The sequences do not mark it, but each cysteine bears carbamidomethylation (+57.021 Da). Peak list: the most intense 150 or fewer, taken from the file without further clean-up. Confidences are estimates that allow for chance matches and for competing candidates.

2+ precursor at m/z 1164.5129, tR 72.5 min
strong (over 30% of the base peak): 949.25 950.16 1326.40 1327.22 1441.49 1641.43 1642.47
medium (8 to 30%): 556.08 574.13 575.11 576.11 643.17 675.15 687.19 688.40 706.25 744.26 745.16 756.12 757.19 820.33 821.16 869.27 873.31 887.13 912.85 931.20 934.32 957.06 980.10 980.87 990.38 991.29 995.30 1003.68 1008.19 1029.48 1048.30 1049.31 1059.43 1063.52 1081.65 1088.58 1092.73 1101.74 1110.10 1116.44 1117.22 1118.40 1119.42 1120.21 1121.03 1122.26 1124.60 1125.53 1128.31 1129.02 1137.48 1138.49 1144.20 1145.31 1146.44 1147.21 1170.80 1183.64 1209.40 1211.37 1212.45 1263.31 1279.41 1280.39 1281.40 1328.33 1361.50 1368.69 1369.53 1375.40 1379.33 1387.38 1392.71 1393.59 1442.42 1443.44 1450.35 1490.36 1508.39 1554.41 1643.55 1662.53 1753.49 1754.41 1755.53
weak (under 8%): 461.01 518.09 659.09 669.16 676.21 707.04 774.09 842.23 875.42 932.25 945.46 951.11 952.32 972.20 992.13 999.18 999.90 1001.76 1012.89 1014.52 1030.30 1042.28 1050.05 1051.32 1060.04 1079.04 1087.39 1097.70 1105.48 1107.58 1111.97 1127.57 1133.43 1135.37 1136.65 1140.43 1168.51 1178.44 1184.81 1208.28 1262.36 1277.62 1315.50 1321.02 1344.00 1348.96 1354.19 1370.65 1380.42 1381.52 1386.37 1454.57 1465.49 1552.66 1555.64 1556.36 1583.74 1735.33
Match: SDEELISLDDYVENMGENQK, 99%
Modifications: none
Cleavages seen: 15 of 19
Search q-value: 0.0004
Order not fixed by the main ion series: E17-K20
Fragment matches:
b4+	461.01
y4+	518.09
b5-H2O+	556.08
b5+	574.13
y5+	575.11
y5+ 13C	576.11
a6+	659.09
b6-H2O+	669.16
b6+	687.19
y6+	706.25
b7-H2O+	756.12
b7-H2O+ 13C	757.19
b7+	774.09
y7+	820.33
y7+ 13C	821.16
b8-H2O+	869.27
y16++	934.32
y8+	949.25
y8+ 13C	950.16
y9+	1048.30
y18++	1063.52
y19++	1121.03
y10+	1211.37
y10+ 13C	1212.45
b11-H2O+	1262.36
b11+	1280.39
b11+ 13C	1281.40
y11+	1326.40
y11+ 13C	1327.22
b12-H2O+	1361.50
y12+	1441.49
y12+ 13C	1442.42
y13+	1554.41
y14+	1641.43
y14+ 13C	1642.47

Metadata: Cleavage enzyme: trypsin. The technique used to fragment the peptides was CID. Fragment masses are of low resolution, good to about 0.5 m/z.